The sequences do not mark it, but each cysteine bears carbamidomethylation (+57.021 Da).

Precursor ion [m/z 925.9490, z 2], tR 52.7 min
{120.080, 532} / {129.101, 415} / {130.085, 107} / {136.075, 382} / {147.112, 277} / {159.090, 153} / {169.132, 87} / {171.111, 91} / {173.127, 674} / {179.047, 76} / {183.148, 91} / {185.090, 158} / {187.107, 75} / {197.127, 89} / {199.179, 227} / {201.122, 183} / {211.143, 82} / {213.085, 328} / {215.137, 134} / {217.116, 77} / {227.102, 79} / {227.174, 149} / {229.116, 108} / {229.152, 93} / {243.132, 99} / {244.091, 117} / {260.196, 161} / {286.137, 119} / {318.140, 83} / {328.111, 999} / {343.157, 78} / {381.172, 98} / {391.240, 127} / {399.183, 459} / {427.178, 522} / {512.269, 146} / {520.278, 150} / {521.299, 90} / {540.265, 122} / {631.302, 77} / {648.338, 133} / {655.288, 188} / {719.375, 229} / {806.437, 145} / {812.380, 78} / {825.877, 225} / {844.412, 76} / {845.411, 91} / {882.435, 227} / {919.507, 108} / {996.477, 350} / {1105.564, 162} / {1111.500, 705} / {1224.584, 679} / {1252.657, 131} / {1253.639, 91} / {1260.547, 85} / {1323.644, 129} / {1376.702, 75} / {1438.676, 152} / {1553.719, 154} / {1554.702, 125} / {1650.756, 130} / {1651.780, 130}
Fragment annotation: 147.112: y(1), 260.196: y(2), 391.240: y(3), 520.278: y(4), 648.338: y(5), 719.375: y(6), 882.435: y(7), 996.477: y(8), 1111.500: y(9), 1224.584: y(10), 1323.644: y(11), 1438.676: y(12), 187.107: b(2), 129.101: y(1)-H2O, 130.085: y(1)-NH3, 631.302: y(5)-NH3, 343.157: internal-LDN, 136.075: immonium Y
Peptide call: SVPEDVLDNYAQEMLK (99%)
PTMs: none
Elemental formula: C80H127N19O29S
Termini: one end was not made by the enzyme

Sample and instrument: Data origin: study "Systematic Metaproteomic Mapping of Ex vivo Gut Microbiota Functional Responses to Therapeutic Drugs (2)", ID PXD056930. The sample: organism: human gut metagenome; material: feces (ex vivo cultured gut microbiota). Digestion enzyme: trypsin. Fragmentation: HCD; instrument: Orbitrap Exploris 480.